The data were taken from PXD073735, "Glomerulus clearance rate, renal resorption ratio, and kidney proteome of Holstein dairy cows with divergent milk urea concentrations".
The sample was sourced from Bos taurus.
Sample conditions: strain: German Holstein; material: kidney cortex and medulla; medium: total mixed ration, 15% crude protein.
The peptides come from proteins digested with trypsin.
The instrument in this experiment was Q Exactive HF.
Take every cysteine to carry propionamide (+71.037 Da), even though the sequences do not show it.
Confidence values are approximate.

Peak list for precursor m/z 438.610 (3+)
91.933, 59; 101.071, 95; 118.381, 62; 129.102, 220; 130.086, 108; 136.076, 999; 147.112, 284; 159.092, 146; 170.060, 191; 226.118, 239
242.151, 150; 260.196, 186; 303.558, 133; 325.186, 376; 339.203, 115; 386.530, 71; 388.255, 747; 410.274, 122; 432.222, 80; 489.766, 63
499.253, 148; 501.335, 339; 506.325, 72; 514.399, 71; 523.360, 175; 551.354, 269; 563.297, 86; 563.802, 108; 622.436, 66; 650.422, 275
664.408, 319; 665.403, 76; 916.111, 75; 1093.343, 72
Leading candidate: LPQVLVYLGALK (prob. 99%)
Modified residues: none
Theoretical neutral mass: 1312.8119 Da
Intensity explained: 69%
Protein: Queuosine 5'-phosphate N-glycosylase/hydrolase (QNG1, Q1JP73)
Residues: 242-253
Observed mass: 1312.808 Da
Peak labels:
91.933, 59 = unassigned; 101.071, 95 = immonium Q; 118.381, 62 = unassigned; 129.102, 220 = y1-18; 130.086, 108 = y1-17; 136.076, 999 = immonium Y; 147.112, 284 = y1; 159.092, 146 = unassigned; 170.060, 191 = unassigned; 226.118, 239 = internal PQ
242.151, 150 = internal LGA; 260.196, 186 = y2; 303.558, 133 = unassigned; 325.186, 376 = internal PQV; 339.203, 115 = b3; 386.530, 71 = unassigned; 388.255, 747 = y4; 410.274, 122 = unassigned; 432.222, 80 = unassigned; 489.766, 63 = unassigned
499.253, 148 = unassigned; 501.335, 339 = y5; 506.325, 72 = unassigned; 514.399, 71 = unassigned; 523.360, 175 = a5; 551.354, 269 = b5; 563.297, 86 = unassigned; 563.802, 108 = unassigned; 622.436, 66 = unassigned; 650.422, 275 = b6
664.408, 319 = unassigned; 665.403, 76 = unassigned; 916.111, 75 = unassigned; 1093.343, 72 = unassigned